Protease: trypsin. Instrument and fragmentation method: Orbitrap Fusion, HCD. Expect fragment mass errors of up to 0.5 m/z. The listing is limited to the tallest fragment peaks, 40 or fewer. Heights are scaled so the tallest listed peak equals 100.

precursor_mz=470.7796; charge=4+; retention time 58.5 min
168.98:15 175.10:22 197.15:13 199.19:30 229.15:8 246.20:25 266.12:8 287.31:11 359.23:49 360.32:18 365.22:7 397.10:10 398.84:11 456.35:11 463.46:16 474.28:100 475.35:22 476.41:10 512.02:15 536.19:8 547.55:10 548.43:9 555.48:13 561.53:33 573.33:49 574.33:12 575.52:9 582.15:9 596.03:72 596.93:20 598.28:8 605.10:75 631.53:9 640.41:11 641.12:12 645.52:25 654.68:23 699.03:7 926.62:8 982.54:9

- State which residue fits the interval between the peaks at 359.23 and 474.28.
  Gap: 115.05 | Match: aspartate (D) | Residue mass: 115.03

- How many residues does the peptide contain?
  Its length is 17 residues.

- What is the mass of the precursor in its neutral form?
  1879.089 Da. Working: subtract the proton mass 1.00728 from the m/z, then multiply by 4.

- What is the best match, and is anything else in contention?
  LLDKGRLEPVSVVDLAR (99%)

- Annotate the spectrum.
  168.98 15 none
175.10 22 y1
197.15 13 none
199.19 30 a2
229.15 8 y2-NH3
246.20 25 y2
266.12 8 none
287.31 11 y5^2
359.23 49 y3
360.32 18 y3 iso1
365.22 7 none
397.10 10 none
398.84 11 b7^2
456.35 11 y4-H2O
463.46 16 b8^2
474.28 100 y4
475.35 22 y4 iso1
476.41 10 none
512.02 15 b9^2
536.19 8 none
547.55 10 none
548.43 9 none
555.48 13 none
561.53 33 b10^2
573.33 49 y5
574.33 12 y5 iso1
575.52 9 none
582.15 9 none
596.03 72 b11-H2O^2
596.93 20 none
598.28 8 none
605.10 75 b11^2
631.53 9 none
640.41 11 none
641.12 12 none
645.52 25 b12-H2O^2
654.68 23 b12^2
699.03 7 none
926.62 8 none
982.54 9 none